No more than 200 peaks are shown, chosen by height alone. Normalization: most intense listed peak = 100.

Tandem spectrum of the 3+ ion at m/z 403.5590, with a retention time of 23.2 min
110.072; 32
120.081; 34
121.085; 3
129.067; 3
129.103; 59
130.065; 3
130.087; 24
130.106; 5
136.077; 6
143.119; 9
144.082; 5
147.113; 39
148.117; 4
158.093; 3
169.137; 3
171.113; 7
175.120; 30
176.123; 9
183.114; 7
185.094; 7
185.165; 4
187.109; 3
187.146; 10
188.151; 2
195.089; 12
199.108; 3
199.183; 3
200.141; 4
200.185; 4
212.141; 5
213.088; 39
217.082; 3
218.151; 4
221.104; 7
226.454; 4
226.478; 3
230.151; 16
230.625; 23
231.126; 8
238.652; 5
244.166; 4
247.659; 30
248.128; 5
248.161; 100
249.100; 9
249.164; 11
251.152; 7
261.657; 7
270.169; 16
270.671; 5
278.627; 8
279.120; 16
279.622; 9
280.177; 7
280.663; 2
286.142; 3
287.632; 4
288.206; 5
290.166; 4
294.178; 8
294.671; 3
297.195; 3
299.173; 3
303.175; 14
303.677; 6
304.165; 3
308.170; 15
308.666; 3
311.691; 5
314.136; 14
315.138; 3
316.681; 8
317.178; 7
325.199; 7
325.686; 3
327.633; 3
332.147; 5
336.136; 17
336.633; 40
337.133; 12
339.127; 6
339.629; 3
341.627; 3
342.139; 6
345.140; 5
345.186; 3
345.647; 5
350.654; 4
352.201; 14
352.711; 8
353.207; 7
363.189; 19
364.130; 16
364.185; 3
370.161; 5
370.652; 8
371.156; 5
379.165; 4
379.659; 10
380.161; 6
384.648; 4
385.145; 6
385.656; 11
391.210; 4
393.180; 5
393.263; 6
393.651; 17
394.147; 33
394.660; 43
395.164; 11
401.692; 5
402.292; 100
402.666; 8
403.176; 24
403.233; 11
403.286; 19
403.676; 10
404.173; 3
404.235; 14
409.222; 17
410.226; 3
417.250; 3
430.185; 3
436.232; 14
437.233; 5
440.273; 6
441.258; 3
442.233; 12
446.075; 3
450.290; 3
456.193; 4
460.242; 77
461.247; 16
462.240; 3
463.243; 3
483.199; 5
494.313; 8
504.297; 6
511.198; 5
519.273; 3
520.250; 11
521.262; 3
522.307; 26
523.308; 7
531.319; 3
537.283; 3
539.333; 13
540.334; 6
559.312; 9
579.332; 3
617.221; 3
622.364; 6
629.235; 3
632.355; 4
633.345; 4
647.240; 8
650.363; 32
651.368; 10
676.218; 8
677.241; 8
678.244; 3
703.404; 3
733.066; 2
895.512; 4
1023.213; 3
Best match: TLHGLQVPDTK
Confidence: 0.99
PTMs: none; Molecular formula: C53H89N15O17; Monoisotopic mass: 1207.6561 Da; Precursor mass error: -0.8 ppm; Explained intensity: 38%; Measured neutral mass: 1207.655 Da; Residues whose order the peaks leave open: T1-H3
Marked peaks: 110.07 imm. H, 129.10 y1-H2O, 130.09 y1-NH3, 130.11 y1-H2O isotope, 147.11 y1, 148.12 y1 isotope, 187.15 a2, 188.15 a2 isotope, 230.15 y2-H2O, 230.63 y4++, 231.13 y4++ isotope, 248.16 y2, 249.16 y2 isotope, 261.66 b5++, 299.17 int. GLQ, 314.14 int. PDT, 315.14 int. PDT isotope, 316.68 b6-H2O++, 325.69 b6++, 352.20 b3, 353.21 b3 isotope, 363.19 y3, 391.21 b4-H2O, 409.22 b4, 410.23 b4 isotope, 436.23 int. HGLQ, 437.23 int. HGLQ isotope, 442.23 y4-H2O, 460.24 y4, 461.25 y4 isotope, 494.31 a5, 504.30 b5-H2O, 522.31 b5, 523.31 b5 isotope, 559.31 y5, 632.36 b6-H2O, 633.35 b6-NH3, 650.36 b6, 651.37 b6 isotope

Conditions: The peptides come from proteins digested with trypsin. MS/MS fragmentation: HCD.